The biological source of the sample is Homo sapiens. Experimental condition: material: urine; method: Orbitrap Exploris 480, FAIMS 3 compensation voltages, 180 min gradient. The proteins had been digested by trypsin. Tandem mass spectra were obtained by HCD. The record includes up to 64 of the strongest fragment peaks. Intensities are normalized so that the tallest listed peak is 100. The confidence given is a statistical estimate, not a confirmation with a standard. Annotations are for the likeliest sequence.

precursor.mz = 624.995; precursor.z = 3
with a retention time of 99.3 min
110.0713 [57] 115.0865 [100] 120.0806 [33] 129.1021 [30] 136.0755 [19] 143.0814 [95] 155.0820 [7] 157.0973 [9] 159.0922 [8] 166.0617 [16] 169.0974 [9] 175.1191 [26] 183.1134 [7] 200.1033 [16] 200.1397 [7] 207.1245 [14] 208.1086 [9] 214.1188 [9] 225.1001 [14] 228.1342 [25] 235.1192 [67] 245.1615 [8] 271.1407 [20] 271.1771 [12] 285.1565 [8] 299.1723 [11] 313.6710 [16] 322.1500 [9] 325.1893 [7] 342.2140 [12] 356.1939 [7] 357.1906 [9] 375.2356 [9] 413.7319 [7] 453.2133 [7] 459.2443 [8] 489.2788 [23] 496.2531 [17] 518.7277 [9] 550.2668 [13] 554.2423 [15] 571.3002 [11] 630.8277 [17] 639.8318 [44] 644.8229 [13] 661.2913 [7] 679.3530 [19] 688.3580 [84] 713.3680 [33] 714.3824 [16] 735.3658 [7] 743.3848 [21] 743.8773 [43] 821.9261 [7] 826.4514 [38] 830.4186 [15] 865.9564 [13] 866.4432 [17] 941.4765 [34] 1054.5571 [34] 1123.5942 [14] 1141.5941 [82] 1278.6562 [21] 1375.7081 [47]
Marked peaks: 115.0865 (a2) | 143.0814 (b2) | 688.3580 (y12++) | 1141.5941 (y10) | 235.1192 (internal PH) | 110.0713 (immonium H) | 1375.7081 (y12) | 639.8318 (y11++) | 743.8773 (y13-NH3++) | 826.4514 (y7) | 941.4765 (y8) | 1054.5571 (y9) | 713.3680 (y6) | 129.1021 (internal GV-CO) | 175.1191 (y1) | 228.1342 (internal VQ) | 489.2788 (y4) | 743.3848 (y13-H2O++) | 1278.6562 (y11) | 271.1407 (b4) | 679.3530 (y12-H2O++) | 630.8277 (y11-H2O++) | 313.6710 (y5++) | 200.1033 (internal AAG) | 1123.5942 (y10-H2O) | 207.1245 (internal PH-CO) | 225.1001 (internal HS) | 865.9564 (y16++) | 271.1771 (y2-NH3) | 571.3002 (y10++) | 299.1723 (internal AAGV) | 157.0973 (internal GV) | 375.2356 (y3) | 322.1500 (internal PHS) | 357.1906 (y6++) | 214.1188 (b3) | 285.1565 (internal GVQ) | 821.9261 (y15-NH3++) | 356.1939 (internal AGVQ) | 325.1893 (internal VQP) | 413.7319 (y7++) | 200.1397 (internal VQ-CO)
Top hit: AAAGVQPHSLDLSHNSLR
Match probability: 99%
Mods: none
Calculated monoisotopic mass: 1871.9602 Da
Intensity explained: 81%
Bonds covered: 14 of 17
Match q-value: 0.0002
Taxon: Homo sapiens
Termini: one end was not made by the enzyme